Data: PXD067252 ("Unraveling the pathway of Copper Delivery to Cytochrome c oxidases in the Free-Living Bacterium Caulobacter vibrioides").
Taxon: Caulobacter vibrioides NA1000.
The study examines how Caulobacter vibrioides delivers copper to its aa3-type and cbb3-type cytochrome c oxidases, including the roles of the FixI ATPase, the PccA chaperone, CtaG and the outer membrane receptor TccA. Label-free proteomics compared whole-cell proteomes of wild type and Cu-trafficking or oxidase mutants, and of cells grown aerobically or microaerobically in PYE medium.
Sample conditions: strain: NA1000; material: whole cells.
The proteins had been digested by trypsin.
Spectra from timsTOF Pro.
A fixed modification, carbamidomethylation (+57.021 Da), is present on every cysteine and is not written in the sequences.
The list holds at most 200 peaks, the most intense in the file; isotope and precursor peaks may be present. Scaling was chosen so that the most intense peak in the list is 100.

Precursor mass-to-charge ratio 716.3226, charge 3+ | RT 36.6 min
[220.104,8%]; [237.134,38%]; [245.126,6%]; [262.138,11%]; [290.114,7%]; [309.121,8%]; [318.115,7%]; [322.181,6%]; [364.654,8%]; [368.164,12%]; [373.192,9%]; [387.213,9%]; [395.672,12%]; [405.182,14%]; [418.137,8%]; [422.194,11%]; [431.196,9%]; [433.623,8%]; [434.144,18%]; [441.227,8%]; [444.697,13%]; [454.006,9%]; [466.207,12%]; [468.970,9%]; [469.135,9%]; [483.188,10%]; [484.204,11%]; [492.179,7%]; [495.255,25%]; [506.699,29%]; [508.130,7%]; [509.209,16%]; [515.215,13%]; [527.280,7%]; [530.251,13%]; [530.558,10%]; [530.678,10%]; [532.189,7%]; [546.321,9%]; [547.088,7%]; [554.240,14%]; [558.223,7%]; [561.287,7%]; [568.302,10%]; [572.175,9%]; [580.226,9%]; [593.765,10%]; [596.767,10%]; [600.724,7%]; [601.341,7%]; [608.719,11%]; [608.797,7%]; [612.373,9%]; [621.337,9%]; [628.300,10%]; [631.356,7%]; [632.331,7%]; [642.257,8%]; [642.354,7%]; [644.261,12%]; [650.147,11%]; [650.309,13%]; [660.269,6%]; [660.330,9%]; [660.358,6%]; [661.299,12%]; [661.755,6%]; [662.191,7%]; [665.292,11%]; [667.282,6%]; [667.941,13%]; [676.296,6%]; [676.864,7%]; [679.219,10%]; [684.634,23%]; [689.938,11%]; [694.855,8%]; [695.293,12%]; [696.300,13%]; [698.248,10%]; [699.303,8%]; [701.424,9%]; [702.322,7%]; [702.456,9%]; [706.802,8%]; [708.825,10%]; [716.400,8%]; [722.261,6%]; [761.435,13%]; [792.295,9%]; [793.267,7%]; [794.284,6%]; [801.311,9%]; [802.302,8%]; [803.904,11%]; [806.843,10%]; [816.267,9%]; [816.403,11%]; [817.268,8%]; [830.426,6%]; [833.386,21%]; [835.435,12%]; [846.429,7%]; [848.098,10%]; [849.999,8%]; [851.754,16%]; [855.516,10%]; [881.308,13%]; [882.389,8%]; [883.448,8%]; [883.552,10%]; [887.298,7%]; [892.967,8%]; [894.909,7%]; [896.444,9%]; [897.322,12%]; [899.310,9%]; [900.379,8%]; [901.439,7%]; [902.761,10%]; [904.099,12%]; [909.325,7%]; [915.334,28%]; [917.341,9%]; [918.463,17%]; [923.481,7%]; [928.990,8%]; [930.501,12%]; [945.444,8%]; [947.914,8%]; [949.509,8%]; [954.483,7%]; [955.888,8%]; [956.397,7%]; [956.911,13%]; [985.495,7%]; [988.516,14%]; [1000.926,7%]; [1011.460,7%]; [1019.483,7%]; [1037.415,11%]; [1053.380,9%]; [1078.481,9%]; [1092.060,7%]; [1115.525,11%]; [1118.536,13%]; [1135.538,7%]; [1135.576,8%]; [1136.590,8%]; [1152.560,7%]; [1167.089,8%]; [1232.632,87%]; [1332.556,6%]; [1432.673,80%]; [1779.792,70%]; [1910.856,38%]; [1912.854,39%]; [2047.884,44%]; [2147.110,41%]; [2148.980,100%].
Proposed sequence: VHMDAMDDPFAAADRELDK - probable, 90%
Molecular formula: C90H139N25O32S2; Calculated monoisotopic mass: 2145.9459 Da; Share of listed intensity explained: 24%; Bond coverage: 11 of 18; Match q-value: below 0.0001; From protein: Metallophosphatase domain protein (CCNA_03353, A0A0H3CEN8); Location: 126-144
Ion assignments: 237.13 [b2] | 262.14 [y2] | 318.12 [internal-MDA] | 322.18 [y5-NH3++] | 431.20 [internal-DPFA] | 506.70 [b9++] | 554.24 [b5] | 568.30 [y10++] | 580.23 [b10++] | 642.26 [b12-H2O++] | 642.35 [y5-H2O] | 660.36 [y5] | 667.28 [b6-H2O] | 846.43 [y7] | 897.32 [b8-H2O] | 915.33 [b8] | 988.52 [y9] | 1000.93 [b18++] | 1118.54 [y10-NH3] | 1135.58 [y10] | 1232.63 [y11] | 1779.79 [y16] | 1910.86 [y17] | 2047.88 [y18]